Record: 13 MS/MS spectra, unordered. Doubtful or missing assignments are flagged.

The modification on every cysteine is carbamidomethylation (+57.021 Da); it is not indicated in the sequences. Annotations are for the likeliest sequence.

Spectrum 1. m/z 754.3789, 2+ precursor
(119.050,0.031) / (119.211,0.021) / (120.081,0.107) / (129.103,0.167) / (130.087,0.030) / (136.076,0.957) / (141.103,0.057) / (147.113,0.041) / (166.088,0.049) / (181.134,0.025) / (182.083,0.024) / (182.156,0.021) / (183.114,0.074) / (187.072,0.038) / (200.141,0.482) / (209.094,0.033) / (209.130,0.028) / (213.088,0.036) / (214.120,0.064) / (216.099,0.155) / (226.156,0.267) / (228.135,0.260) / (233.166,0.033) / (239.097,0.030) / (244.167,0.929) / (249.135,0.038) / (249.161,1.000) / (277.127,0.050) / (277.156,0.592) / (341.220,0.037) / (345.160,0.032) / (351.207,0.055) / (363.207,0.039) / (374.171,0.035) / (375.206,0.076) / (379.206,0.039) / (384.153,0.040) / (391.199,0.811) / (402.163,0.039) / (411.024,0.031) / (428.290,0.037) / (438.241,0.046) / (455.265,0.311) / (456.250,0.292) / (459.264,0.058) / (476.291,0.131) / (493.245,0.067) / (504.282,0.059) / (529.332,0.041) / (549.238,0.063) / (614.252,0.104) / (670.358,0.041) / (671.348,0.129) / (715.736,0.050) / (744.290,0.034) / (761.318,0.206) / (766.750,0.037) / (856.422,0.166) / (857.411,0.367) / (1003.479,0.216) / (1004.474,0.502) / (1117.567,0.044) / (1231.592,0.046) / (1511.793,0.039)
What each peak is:
y1 +K	147.113
y2 +P	244.167
y4 +PN	455.265
y6 +SQ[+0.9840]	671.348
y8 +GE	857.411
y9 +F	1004.474
y10 +I	1117.567
y11 +N	1231.592
b2 +YL	277.156
b3 +N	391.199
b4 +I	504.282
y1-H2O	129.103
y1-NH3	130.087
y2-H2O	226.156
y4-NH3	438.241
b3-NH3	374.171
a2	249.161
a3	363.207
a4	476.291
int GE	187.072
int LN-CO	200.141
int LN	228.135
int LNI	341.220
int NIF	375.206
imm(F)	120.081
imm(Y)	136.076
Proposed sequence: YLNIFGESQ[+0.9840]PNPK 65%; or YLNIFGESQPN[+0.9840]PK 30%
Too few site-determining ions to place the modification firmly.

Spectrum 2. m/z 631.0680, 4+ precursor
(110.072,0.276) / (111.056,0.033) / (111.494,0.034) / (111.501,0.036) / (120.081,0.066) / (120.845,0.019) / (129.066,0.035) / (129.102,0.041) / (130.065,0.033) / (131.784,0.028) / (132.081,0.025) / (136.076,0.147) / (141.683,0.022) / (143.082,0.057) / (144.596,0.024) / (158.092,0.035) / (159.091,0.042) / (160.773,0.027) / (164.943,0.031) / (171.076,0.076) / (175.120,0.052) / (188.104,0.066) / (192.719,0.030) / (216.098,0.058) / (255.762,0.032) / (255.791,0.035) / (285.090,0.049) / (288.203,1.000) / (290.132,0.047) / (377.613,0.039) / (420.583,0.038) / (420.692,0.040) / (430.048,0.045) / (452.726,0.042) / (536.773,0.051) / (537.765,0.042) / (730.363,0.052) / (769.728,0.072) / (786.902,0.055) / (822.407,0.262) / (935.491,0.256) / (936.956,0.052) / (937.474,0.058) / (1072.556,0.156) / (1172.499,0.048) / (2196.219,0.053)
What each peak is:
y1 +R	175.120
y2 +L	288.203
y6	822.407
y7 +I	935.491
y8 +H	1072.556
y8(2+)	536.773
y11(2+) +YSH	730.363
y12(2+) +I	786.902
b2 +NT	216.098
y1-NH3	158.092
y14-NH3(2+)	936.956
a2	188.104
imm(H)	110.072
imm(F)	120.081
imm(Y)	136.076
imm(W)	159.091
Proposed sequence: NTFLRMWIYSHHIYQQDLR 90%

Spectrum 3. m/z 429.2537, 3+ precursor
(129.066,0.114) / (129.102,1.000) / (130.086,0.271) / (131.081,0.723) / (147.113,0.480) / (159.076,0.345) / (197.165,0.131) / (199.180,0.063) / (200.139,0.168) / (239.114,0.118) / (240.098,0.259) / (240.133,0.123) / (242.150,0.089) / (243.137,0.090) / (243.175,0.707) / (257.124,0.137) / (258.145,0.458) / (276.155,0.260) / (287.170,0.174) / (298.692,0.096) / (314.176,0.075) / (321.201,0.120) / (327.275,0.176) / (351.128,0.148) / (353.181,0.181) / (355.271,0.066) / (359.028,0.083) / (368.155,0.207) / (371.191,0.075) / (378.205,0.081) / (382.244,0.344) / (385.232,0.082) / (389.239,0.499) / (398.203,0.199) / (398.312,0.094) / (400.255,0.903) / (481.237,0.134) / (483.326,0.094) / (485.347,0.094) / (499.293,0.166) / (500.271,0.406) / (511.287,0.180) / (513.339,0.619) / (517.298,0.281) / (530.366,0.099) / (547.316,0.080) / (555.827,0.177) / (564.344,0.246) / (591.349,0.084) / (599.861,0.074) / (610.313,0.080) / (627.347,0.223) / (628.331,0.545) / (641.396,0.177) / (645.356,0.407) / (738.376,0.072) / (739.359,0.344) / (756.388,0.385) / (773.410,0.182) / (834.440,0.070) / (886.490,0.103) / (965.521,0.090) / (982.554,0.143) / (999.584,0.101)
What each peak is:
y1 +K	147.113
y2 +E	276.155
y3 +L	389.239
y4 +Q	517.298
y5 +Q	645.356
y6 +Q	773.410
y7 +I	886.490
y8 +L	999.584
y9(2+) +K	564.344
y10(2+) +A	599.861
b2 +SA	159.076
b3 +K	287.170
b4 +L	400.255
b5 +I	513.339
b6 +Q	641.396
b6(2+)	321.201
b7(2+) +Q	385.232
y1-H2O	129.102
y1-NH3	130.086
y2-H2O	258.145
y4-NH3	500.271
y5-H2O	627.347
y5-NH3	628.331
y5-H2O(2+)	314.176
y6-NH3	756.388
y6-H2O(2+)	378.205
y8-NH3	982.554
y9-NH3(2+)	555.827
y10-NH3(2+)	591.349
b4-H2O	382.244
a2	131.081
a5	485.347
int AK	200.139
int IQ	242.150
int QQ	257.124
int QLE-H2O	353.181
int KLI	355.271
int QLE	371.191
int KLIQ	483.326
Proposed sequence: SAKLIQQQLEK 99%

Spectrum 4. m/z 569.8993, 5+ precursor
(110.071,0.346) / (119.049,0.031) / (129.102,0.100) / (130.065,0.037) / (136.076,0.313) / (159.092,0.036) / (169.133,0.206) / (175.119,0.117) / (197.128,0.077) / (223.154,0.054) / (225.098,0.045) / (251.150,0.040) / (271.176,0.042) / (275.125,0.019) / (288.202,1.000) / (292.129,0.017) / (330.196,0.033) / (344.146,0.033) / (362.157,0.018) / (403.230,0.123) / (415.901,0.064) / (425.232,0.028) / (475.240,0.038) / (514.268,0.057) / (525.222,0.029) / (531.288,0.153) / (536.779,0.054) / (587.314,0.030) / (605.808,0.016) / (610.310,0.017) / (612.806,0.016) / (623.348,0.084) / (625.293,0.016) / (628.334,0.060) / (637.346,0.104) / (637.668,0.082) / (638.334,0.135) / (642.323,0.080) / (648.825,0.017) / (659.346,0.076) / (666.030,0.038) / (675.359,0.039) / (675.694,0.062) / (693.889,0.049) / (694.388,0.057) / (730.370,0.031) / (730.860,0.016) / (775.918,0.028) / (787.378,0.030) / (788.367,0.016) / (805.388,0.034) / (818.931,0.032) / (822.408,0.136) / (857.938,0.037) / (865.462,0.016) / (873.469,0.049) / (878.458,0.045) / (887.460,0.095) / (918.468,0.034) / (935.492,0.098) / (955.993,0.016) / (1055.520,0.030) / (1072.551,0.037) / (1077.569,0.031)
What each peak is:
y1 +R	175.119
y2 +L	288.202
y3 +D	403.230
y4 +Q	531.288
y5 +Q	659.346
y6 +Y	822.408
y7 +I	935.492
y8 +H	1072.551
y8(2+)	536.779
y10(2+) +SH	648.825
b2 +PV	197.128
b10(2+)	637.346
b10(3+)	425.232
b11(2+) +I	693.889
b13(2+) +YS	818.931
b14(2+) +H	887.460
b15(2+) +H	955.993
b15(3+)	637.668
b16(3+) +I	675.359
y2-NH3	271.176
y5-NH3	642.323
y6-NH3	805.388
y7-NH3	918.468
y8-NH3	1055.520
b14-H2O(2+)	878.458
a2	169.133
int HI-CO	223.154
int SH	225.098
int HI	251.150
int HH	275.125
int YQ	292.129
int SHH-H2O	344.146
int SHH	362.157
int SHHI	475.240
int YSHH	525.222
int LRMW	587.314
imm(H)	110.071
imm(Y)	136.076
imm(W)	159.092
b16(3+) M+1	675.694
b11(2+) M+1	694.388
Proposed sequence: PVKNTFLRMWIYSHHIYQQDLR 99%

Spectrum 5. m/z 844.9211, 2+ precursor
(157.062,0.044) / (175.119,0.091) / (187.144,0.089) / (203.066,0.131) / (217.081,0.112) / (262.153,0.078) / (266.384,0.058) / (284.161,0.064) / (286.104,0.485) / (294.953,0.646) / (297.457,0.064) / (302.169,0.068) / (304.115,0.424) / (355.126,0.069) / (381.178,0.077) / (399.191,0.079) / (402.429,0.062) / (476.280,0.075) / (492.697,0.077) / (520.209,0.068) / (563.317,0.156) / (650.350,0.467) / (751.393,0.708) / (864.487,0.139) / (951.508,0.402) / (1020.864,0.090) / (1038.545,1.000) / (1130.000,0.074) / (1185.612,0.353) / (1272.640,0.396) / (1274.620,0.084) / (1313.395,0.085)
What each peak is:
y1 +R	175.119
y2 +S	262.153
y4 +TL	476.280
y5 +S	563.317
y6 +S	650.350
y7 +T	751.393
y8 +L	864.487
y9 +S	951.508
y10 +S	1038.545
y11 +F	1185.612
y12 +S	1272.640
b2 +SD	203.066
b3 +T	304.115
b3-H2O	286.104
b4-H2O	399.191
int DT	217.081
int TLS-H2O	284.161
int TLS	302.169
Proposed sequence: SDTLSFSSLTSSTLSR 99%

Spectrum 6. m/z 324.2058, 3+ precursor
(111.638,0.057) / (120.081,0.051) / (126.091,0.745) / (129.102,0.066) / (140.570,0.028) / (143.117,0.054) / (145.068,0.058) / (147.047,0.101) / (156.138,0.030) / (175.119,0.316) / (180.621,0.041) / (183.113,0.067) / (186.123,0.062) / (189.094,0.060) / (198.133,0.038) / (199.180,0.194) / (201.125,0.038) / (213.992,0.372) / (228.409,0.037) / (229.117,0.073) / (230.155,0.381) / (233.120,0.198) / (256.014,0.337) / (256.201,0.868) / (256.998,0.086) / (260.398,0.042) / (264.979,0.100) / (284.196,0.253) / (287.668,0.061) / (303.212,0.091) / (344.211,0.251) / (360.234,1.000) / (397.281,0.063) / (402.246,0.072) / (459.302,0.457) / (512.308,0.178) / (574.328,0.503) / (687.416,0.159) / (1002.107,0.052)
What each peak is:
y1 +R	175.119
y2 +K	303.212
y3 +G	360.234
y3(2+)	180.621
y4 +V	459.302
y4(2+)	230.155
y5 +D	574.328
y5(2+)	287.668
y6 +L	687.416
y6(2+)	344.211
b2 +[+42.0106]-KI	284.196
b3 +L	397.281
b4 +D	512.308
a1	143.117
a2	256.201
int GK	186.123
int LD-CO	201.125
int LD	229.117
Proposed sequence: [+42.0106]-KILDVGKR 90%; or K[+42.0106]ILDVGKR 10%
Too few site-determining ions to place the modification firmly.

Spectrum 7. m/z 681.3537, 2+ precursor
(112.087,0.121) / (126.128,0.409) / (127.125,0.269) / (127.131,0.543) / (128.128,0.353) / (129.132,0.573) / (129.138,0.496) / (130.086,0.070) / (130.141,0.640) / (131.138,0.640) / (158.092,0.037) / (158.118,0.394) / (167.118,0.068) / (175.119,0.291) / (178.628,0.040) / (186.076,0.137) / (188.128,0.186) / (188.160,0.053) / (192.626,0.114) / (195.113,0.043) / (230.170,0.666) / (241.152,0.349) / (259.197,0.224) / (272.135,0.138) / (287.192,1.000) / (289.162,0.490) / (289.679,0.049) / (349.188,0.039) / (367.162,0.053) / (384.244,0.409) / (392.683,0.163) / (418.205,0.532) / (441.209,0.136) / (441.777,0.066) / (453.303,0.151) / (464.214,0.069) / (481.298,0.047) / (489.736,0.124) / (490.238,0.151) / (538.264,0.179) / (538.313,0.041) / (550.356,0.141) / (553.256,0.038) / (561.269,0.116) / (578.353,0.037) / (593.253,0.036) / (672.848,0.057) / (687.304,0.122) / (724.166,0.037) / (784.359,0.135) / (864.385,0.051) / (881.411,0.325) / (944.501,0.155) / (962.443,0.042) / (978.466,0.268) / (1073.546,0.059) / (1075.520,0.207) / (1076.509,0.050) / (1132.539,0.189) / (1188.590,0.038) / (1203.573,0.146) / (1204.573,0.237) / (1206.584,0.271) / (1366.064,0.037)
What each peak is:
y1 +R	175.119
y9(2+)	538.313
y1-NH3	158.092
precursor-NH3(2+)	672.848
imm(R-NH3)	112.087
Proposed sequence: [+43.0058]-NEPPPPRNELR 45%

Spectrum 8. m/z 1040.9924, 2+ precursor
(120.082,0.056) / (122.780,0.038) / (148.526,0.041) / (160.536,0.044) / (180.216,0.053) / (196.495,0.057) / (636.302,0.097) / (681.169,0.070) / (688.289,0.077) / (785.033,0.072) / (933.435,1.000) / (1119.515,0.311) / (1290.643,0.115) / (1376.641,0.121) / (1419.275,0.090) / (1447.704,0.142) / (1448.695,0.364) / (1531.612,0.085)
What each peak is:
y5	636.302
y8 +PAE	933.435
y9 +W	1119.515
y12 +SGL	1376.641
y13 +A	1447.704
imm(F)	120.082
Proposed sequence: SNGDFLASGLWPAESDTWK 90%

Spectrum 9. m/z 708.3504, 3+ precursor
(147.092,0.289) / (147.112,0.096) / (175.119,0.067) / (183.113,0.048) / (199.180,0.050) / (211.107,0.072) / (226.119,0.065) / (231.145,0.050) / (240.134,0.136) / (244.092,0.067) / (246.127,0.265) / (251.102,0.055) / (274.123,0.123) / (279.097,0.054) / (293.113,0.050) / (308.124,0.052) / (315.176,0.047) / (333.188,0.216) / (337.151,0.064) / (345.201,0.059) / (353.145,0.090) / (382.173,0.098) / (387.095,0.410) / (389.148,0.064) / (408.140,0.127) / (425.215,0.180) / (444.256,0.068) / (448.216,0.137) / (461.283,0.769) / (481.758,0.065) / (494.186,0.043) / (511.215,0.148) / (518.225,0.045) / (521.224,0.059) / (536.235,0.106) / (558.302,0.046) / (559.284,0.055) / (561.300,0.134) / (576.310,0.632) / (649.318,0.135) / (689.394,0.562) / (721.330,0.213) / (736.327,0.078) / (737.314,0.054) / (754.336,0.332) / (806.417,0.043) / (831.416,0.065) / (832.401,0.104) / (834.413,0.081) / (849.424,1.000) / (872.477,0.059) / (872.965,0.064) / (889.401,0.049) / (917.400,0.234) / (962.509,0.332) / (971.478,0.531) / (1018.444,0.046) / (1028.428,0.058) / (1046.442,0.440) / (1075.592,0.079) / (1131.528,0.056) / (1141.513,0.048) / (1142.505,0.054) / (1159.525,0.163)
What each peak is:
y1 +K	147.112
y4 +GTR	461.283
y4(2+)	231.145
y5 +D	576.310
y6 +L	689.394
y6(2+)	345.201
y7 +C	849.424
y7(2+)	425.215
y8 +L	962.509
y8(2+)	481.758
y9 +L	1075.592
y4-NH3	444.256
y5-H2O	558.302
y5-NH3	559.284
y7-H2O	831.416
y7-NH3	832.401
int NE	244.092
int LC-CO	246.127
int DY-CO	251.102
int LC	274.123
int DY	279.097
int YE	293.113
int GTR	315.176
int CLD	389.148
int DYE	408.140
int DYEL	521.224
int EKDY	536.235
Proposed sequence: [+42.0106]-NLNEKDYELLCLDGTRK 90%

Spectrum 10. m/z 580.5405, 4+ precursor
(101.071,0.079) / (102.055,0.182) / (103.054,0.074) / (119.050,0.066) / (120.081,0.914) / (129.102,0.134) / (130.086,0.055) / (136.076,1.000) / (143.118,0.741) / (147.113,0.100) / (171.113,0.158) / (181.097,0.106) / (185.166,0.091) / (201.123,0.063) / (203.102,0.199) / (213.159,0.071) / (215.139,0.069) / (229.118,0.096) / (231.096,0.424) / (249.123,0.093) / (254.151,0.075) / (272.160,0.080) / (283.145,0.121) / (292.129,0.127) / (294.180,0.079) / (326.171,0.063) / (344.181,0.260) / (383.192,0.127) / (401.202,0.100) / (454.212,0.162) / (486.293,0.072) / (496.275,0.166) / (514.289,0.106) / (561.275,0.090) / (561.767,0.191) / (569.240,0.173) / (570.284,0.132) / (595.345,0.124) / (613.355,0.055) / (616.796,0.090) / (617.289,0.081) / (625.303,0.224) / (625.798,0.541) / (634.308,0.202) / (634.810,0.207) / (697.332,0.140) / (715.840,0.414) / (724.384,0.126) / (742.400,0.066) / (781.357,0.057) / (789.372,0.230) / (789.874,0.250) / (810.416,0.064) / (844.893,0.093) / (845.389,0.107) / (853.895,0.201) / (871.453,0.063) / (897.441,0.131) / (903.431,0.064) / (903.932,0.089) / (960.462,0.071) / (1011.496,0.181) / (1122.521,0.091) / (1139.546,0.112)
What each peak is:
y1 +K	147.113
y2 +F	294.180
y3 +C	454.212
y4 +D	569.240
y5 +K	697.332
y6 +L	810.416
y7 +S	897.441
y8 +N	1011.496
y9 +Q	1139.546
y9(2+)	570.284
y10(2+) +Q	634.308
y11(2+) +Y	715.840
y12(2+) +F	789.372
y13(2+) +E	853.895
y14(2+) +V	903.431
b2 +GL	171.113
b3 +T	272.160
b4 +E	401.202
b5 +L	514.289
b6 +V	613.355
b7 +E	742.400
y1-H2O	129.102
y1-NH3	130.086
y9-NH3	1122.521
y9-H2O(2+)	561.275
y9-NH3(2+)	561.767
y10-H2O(2+)	625.303
y10-NH3(2+)	625.798
y13-H2O(2+)	844.893
y13-NH3(2+)	845.389
b3-H2O	254.151
b4-H2O	383.192
b5-H2O	496.275
b6-H2O	595.345
b7-H2O	724.384
b8-H2O	871.453
a2	143.118
a5	486.293
int LV-CO	185.166
int SL	201.123
int TE-CO	203.102
int LV	213.159
int LT	215.139
int VE	229.118
int TE	231.096
int YQ	292.129
int LTE-H2O	326.171
int LTE	344.181
imm(Q)	101.071
imm(E)	102.055
imm(F)	120.081
imm(Y)	136.076
y10(2+) M+1	634.810
y12(2+) M+1	789.874
y14(2+) M+1	903.932
Proposed sequence: GLTELVEFYQQNSLKDCFK 99%

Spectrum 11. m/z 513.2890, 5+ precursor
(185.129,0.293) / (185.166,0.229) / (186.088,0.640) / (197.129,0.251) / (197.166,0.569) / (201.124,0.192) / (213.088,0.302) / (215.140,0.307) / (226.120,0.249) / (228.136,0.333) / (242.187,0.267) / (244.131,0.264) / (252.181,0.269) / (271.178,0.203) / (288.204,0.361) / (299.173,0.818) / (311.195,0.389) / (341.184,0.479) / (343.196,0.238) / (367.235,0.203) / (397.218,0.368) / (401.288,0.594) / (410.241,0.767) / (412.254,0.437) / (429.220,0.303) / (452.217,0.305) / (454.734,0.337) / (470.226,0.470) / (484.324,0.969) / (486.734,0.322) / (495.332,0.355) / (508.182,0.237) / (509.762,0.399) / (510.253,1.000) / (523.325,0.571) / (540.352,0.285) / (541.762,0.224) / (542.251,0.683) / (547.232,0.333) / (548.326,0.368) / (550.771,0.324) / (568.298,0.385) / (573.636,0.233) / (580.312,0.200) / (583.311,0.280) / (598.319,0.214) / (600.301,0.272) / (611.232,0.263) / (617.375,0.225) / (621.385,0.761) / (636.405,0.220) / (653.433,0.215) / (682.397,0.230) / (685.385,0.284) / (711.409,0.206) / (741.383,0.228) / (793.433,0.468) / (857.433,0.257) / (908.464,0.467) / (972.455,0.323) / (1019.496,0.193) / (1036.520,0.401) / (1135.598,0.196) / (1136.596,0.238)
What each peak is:
y2 +IR	288.204
y3 +I	401.288
y4 +M[+15.9949]	548.326
y5 +H	685.385
y5(2+)	343.196
y7 +GD	857.433
y7(2+)	429.220
y8 +D	972.455
y8(2+)	486.734
y10(2+) +VQ	600.301
b2 +KI	242.187
b5 +ANL	540.352
b6 +L	653.433
y2-NH3	271.178
y4-CH4SO	484.324
y5-CH4SO	621.385
y5-CH4SO(2+)	311.195
y7-CH4SO	793.433
y7-CH4SO(2+)	397.218
y8-CH4SO	908.464
y8-CH4SO(2+)	454.734
y9-CH4SO	1036.520
y9-H2O(2+)	541.762
y9-NH3(2+)	542.251
y10-CH4SO(2+)	568.298
b4-NH3	410.241
b5-NH3	523.325
b6-NH3	636.405
int IAN	299.173
int KPD	341.184
int PDKE	470.226
int PDKEI	583.311
Proposed sequence: KIANLLKPDKEIVQDGDHM[+15.9949]IIR 99%

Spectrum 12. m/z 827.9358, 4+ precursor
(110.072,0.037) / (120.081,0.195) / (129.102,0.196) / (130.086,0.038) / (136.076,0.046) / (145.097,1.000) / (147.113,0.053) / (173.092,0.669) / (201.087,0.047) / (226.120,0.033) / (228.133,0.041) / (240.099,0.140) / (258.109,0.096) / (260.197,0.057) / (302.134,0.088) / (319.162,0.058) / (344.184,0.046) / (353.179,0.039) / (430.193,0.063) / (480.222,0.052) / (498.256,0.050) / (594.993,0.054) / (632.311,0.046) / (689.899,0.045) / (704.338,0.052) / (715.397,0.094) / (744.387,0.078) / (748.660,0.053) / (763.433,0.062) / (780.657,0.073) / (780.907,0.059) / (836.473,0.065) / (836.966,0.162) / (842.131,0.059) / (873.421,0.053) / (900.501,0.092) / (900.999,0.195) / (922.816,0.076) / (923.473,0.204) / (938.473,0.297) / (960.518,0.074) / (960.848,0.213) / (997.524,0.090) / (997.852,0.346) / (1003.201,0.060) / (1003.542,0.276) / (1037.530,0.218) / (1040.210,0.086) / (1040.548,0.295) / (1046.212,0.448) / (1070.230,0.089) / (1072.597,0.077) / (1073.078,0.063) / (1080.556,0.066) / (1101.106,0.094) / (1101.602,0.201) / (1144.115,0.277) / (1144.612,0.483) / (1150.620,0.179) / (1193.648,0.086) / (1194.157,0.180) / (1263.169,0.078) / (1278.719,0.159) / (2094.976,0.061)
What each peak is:
y1 +K	147.113
y2 +I	260.197
y6	744.387
y8 +GH	938.473
y9 +V	1037.530
y10 +I	1150.620
y11 +K	1278.719
y14(2+) +FFV	836.473
y15(2+) +Q	900.501
y20(2+)	1144.115
y21(2+) +V	1193.648
y24(3+) +NEH	922.816
y25(3+) +I	960.518
y26(3+) +Q	1003.201
y27(3+) +E	1046.212
b2 +TA	173.092
b3 +E	302.134
b4 +Q	430.193
y1-H2O	129.102
y1-NH3	130.086
a2	145.097
int AE	201.087
int IN	228.133
int EQ-H2O	240.099
int EQ	258.109
int NEHV	480.222
imm(H)	110.072
imm(F)	120.081
imm(Y)	136.076
y15(2+) M+1	900.999
y25(3+) M+1	960.848
y20(2+) M+1	1144.612
y21(2+) M+1	1194.157
Proposed sequence: TAEQINEHVSGPFVQFFVKIVGHYASYIK 99%

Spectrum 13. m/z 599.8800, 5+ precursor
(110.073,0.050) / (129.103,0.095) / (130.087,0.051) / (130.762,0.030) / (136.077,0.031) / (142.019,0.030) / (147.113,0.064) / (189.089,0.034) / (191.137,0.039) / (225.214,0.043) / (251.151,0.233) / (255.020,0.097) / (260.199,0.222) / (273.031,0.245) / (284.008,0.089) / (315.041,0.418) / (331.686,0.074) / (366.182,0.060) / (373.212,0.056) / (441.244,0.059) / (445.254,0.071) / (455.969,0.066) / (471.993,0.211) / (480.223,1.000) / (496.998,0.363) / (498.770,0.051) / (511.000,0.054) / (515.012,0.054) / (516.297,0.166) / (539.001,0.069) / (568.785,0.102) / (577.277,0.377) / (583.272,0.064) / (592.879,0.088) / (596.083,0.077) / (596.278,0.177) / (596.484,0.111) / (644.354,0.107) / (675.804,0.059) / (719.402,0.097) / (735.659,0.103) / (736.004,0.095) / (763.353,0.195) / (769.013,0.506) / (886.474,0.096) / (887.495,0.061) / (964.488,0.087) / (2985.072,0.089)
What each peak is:
y1 +K	147.113
y2 +L	260.199
y6	719.402
y8 +NM	964.488
y10(2+) +TA	568.785
y19(3+)	735.659
b2 +LH	251.151
b3 +D	366.182
b4 +N	480.223
b5 +P	577.277
y1-H2O	129.103
y1-NH3	130.087
precursor-H2O(5+)	596.278
precursor-NH3(5+)	596.484
imm(H)	110.073
Proposed sequence: LHDNPLTDEN[+0.9840]KEHEADTANMSDKELK 85%

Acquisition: The specimen is from Homo sapiens. Peptides were generated by digestion with trypsin. Peptide fragmentation: HCD.